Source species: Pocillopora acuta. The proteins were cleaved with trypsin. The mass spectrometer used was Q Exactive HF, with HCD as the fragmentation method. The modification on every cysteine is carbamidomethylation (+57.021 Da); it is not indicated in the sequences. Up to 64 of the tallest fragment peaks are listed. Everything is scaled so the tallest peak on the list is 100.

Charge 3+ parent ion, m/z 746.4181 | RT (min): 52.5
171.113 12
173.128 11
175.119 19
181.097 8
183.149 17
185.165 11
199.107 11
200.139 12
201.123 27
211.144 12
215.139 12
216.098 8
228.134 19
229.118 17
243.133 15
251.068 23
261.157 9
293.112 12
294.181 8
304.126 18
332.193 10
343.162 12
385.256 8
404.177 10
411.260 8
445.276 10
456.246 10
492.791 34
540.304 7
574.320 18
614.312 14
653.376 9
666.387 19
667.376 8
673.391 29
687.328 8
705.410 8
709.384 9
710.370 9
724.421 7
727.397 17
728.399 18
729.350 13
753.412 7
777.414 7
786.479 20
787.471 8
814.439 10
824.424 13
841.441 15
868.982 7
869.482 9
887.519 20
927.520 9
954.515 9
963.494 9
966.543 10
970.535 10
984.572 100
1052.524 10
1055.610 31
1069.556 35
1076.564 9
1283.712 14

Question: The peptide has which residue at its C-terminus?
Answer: Lysine, K.

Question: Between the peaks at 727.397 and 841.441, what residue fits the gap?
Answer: Here the gap is 114.044, a match for asparagine (N) with its residue mass of 114.043.

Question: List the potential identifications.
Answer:
1. TSQSPILNIDIAPTIVELAGGK: 99%

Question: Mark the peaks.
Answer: internal PT-28 (171.113) | internal PT-18 (181.097) | internal PI-28 (183.149) | internal PT (199.107) | internal LN-28 (200.139) | internal ID-28 (201.123) | internal PI (211.144) | internal TI (215.139) | internal SQ (216.098) | internal LN (228.134) | internal ID (229.118) | internal EL (243.133) | y3 (261.157) | y4 (332.193) | internal NID (343.162) | b4 (404.177) | internal SPIL (411.260) | y5 (445.276) | internal LNID (456.246) | y10^2+ (492.791) | internal PTIVE (540.304) | y6 (574.320) | b6 (614.312) | y7 (673.391) | b7-18 (709.384) | b7-17 (710.370) | b7 (727.397) | y8 (786.479) | b8-17 (824.424) | b8 (841.441) | y9 (887.519) | b9 (954.515) | y10 (984.572) | b10-17 (1052.524) | y11 (1055.610) | b10 (1069.556) | y13 (1283.712)

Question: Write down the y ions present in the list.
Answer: y3, y4, y5, y6, y7, y8, y9, y10, y11 and y13.

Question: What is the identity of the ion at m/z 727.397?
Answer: The signal at m/z 727.397 corresponds to b7, namely the first 7 residues (TSQSPIL), charge 1+.